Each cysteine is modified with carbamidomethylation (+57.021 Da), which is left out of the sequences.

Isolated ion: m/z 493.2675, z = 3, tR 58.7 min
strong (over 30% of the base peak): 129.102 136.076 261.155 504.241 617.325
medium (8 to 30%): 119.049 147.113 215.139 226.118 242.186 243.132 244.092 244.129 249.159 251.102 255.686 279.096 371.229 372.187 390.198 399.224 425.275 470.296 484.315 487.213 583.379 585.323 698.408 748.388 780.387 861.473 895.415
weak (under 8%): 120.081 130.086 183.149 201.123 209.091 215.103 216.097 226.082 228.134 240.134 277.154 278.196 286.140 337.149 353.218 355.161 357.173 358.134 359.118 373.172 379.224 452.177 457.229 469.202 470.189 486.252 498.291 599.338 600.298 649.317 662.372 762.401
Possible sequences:
1. IKELVDYLNENK, probability 0.99
Modified residues: none
Molecular formula: C66H108N16O22
Theoretical neutral mass: 1476.7824 Da
Backbone bonds with an ion: 10 of 11
Organism: Segatella baroniae
Neutral mass: 1476.781 Da
Order not shown by the fragments: I1-K2
Labelled peaks: 129.102 = y1-H2O, 130.086 = y1-NH3, 136.076 = imm Y, 147.113 = y1, 215.103 = VD internal, 215.139 = EL-CO internal, 216.097 = NE-CO internal, 226.082 = NE-H2O internal, 228.134 = LN internal, 242.186 = b2, 243.132 = EL internal, 244.092 = NE internal, 244.129 = y2-NH3, 249.159 = YL-CO internal, 251.102 = DY-CO internal, 261.155 = y2, 277.154 = YL internal, 279.096 = DY internal, 353.218 = b3-H2O, 358.134 = NEN internal, 371.229 = b3, 372.187 = y3-H2O, 373.172 = y3-NH3, 390.198 = y3, 457.229 = ELVD internal, 470.296 = KELV internal, 484.315 = b4, 487.213 = y4-NH3, 504.241 = y4, 583.379 = b5, 600.298 = y5-NH3, 617.325 = y5, 698.408 = b6, 780.387 = y6, 861.473 = b7, 895.415 = y7

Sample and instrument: In terms of species, the sample is from Segatella baroniae B14. Digestion enzyme: trypsin. Fragment spectra were generated by HCD and measured on Q Exactive HF.